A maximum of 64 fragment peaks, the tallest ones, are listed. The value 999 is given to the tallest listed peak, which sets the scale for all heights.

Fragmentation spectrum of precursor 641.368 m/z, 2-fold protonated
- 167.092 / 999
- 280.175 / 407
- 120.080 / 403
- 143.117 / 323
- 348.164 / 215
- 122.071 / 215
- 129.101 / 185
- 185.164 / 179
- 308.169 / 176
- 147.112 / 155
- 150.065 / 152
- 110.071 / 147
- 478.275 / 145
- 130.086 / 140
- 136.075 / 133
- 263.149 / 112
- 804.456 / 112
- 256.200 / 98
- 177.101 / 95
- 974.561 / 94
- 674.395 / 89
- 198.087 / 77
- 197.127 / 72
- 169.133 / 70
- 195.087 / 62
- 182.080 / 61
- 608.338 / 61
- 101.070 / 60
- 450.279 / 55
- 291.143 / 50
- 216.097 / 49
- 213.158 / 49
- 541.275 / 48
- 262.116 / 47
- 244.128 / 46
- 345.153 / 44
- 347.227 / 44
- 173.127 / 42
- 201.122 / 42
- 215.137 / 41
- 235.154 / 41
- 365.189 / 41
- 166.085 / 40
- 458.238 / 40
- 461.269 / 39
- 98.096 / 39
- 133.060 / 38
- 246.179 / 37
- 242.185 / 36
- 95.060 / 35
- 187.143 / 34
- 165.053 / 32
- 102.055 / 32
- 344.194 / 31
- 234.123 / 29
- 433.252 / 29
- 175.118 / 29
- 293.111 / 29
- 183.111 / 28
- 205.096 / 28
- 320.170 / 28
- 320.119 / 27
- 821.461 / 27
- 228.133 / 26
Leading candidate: [+57.0215]-HLGLPVFNTVK (medium, 65%) / H[+57.0215]LGLPVFNTVK (very low, 25%)
Neutral mass: 1280.721 Da
Peaks accounted for for the first candidate: y1 = 147.112 | y2 = 246.179 | y3 = 347.227 | y4 = 461.269 | y5 = 608.338 | y7 = 804.456 | y9 = 974.561 | b1 = 195.087 | b2 = 308.169 | b3 = 365.189 | b4 = 478.275 | b6 = 674.395 | b7 = 821.461 | y1-H2O = 129.101 | y1-NH3 = 130.086 | a1 = 167.092 | a2 = 280.175 | a4 = 450.279 | internal PV-CO = 169.133 | internal TV-CO = 173.127 | internal TV-H2O = 183.111 | internal PV = 197.127 | internal NT-H2O = 198.087 | internal TV = 201.122 | internal NT = 216.097 | internal FN-CO = 234.123 | internal FN = 262.116 | internal PVF = 344.194 | internal PVFN = 458.238 | H immonium = 110.071 | F immonium = 120.080

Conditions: The digest was prepared with trypsin. Spectra were acquired by HCD fragmentation.